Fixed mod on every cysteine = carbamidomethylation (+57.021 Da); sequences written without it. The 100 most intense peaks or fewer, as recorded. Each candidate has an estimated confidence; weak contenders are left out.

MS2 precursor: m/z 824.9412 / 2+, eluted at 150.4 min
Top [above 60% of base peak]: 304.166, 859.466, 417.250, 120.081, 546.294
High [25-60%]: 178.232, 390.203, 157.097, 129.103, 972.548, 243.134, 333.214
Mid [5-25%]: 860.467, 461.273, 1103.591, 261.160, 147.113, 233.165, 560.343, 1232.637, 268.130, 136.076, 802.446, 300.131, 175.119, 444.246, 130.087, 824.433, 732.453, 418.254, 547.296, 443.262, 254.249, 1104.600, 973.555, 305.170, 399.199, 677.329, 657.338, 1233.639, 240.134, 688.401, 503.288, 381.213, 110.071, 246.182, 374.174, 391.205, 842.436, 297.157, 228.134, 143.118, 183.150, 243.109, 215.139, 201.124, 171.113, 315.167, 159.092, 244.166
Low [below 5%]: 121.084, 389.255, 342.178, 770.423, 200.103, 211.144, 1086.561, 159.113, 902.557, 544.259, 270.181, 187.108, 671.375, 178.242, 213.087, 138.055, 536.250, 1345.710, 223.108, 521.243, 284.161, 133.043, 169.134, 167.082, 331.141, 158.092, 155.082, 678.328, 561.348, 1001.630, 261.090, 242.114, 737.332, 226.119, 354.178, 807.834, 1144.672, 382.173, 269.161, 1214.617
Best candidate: (carb)-LFLEMIGNQVQSVK
ID confidence: 90%
Close rivals: n/a
Formula: C73H121N19O22S
Calculated mass: 1647.8654 Da
Precursor error: +1.5 ppm
Bond coverage: 13 of 13
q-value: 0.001
Organism: Homo sapiens
Observed mass: 1647.868 Da
Annotated peaks: y1 (147.113) | y2 (246.182) | y3 (333.214) | y4 (461.273) | y5 (560.343) | y6 (688.401) | y7 (802.446) | y8 (859.466) | y9 (972.548) | y10 (1103.591) | y11 (1232.637) | y12 (1345.710) | b1 (157.097) | b2 (304.166) | b3 (417.250) | b4 (546.294) | b5 (677.329) | y1-NH3 (130.087) | y4-H2O (443.262) | y4-NH3 (444.246) | y6-NH3 (671.375) | y8-NH3 (842.436) | y10-NH3 (1086.561) | y11-H2O (1214.617) | a1 (129.103) | a3 (389.255) | internal-IG-CO (143.118) | internal-SV-CO (159.113) | internal-IG (171.113) | internal-SV (187.108) | internal-LE-CO (215.139) | internal-QV (228.134) | internal-FL-CO (233.165) | internal-NQ (243.109) | internal-LE (243.134) | internal-EM (261.090) | internal-FL (261.160) | internal-VQS-H2O (297.157) | internal-GNQ (300.131) | internal-VQS (315.167) | internal-NQV (342.178) | internal-LEM (374.174) | internal-FLE (390.203) | internal-GNQV (399.199) | internal-FLEM (521.243) | immonium F (120.081) | immonium F+i (121.084) | b2+i (305.170) | internal-FLE+i (391.205) | b3+i (418.254) | b4+i (547.296) | y5+i (561.348) | b5+i (678.328) | y8+i (860.467) | y9+i (973.555) | y10+i (1104.600) | y11+i (1233.639)

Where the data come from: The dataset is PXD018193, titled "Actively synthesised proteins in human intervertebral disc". The biological material was derived from Homo sapiens. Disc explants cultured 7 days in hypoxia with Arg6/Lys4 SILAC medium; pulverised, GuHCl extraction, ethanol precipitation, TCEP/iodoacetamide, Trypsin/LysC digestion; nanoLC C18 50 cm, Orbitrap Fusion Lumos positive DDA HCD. Recorded for this sample: material: nucleus pulposus; clinical group: adolescent idiopathic scoliosis (young, non-degenerated); treatment: ex vivo explant culture with heavy arginine and lysine in hypoxia (1% oxygen); time: 7 days; medium: arginine- and lysine-free alpha-MEM with 10% dialysed FBS, Arg6 and Lys4. Protease used: trypsin. Instrument = Orbitrap Fusion Lumos; fragmentation = HCD.